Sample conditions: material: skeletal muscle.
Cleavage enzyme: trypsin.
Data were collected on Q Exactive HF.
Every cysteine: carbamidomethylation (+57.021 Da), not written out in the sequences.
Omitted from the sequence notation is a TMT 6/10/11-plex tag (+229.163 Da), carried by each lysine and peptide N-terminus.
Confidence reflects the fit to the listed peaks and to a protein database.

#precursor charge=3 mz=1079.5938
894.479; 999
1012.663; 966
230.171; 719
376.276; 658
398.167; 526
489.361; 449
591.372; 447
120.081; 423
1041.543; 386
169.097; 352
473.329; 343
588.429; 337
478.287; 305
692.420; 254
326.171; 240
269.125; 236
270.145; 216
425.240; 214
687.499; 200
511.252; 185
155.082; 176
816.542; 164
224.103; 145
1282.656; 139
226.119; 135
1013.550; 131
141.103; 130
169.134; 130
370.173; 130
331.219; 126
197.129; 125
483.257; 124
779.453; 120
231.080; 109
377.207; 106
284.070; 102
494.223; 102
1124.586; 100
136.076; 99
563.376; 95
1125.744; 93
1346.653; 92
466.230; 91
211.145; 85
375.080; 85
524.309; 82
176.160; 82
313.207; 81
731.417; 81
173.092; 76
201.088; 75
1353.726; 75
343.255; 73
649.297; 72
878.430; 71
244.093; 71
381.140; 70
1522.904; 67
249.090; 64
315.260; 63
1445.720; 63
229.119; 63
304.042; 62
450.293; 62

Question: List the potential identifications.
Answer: TFITSDFM(ox)TGVPATPGNEIPVEVVLK (0.99)

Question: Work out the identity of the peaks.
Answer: 376.276: y1 | 489.361: y2 | 588.429: y3 | 687.499: y4 | 816.542: y5 | 1012.663: y7 | 1125.744: y8 | 563.376: y8²⁺ | 1522.904: y12 | 331.219: b1 | 478.287: b2 | 591.372: b3 | 692.420: b4 | 779.453: b5 | 894.479: b6 | 1041.543: b7 | 1346.653: b10 | 1445.720: b11 | 1124.586: b8-CH4SO | 1282.656: b10-CH4SO | 450.293: a2 | 1013.550: a7 | 141.103: int(PA-CO) | 155.082: int(PG) | 169.097: int(PA) | 169.134: int(VP-CO) | 173.092: int(AT) | 197.129: int(VP) | 211.145: int(IP) | 229.119: int(VE) | 231.080: int(M(ox)T-H2O) | 244.093: int(NE) | 249.090: int(M(ox)T) | 269.125: int(PGN) | 270.145: int(PAT) | 326.171: int(PVE) | 370.173: int(TPGN) | 398.167: int(PGNE) | 425.240: int(PVEV) | 511.252: int(PGNEI) | 524.309: int(PVEVV) | 120.081: immonium F | 230.171: tag ion

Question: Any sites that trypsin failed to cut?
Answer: No missed cleavages.

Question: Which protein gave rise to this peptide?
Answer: GMP synthase [glutamine-hydrolyzing] (Gmps, Q3THK7), residues 639 to 664.

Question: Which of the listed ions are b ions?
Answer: b1, b2, b3, b4, b5, b6, b7, b10 and b11.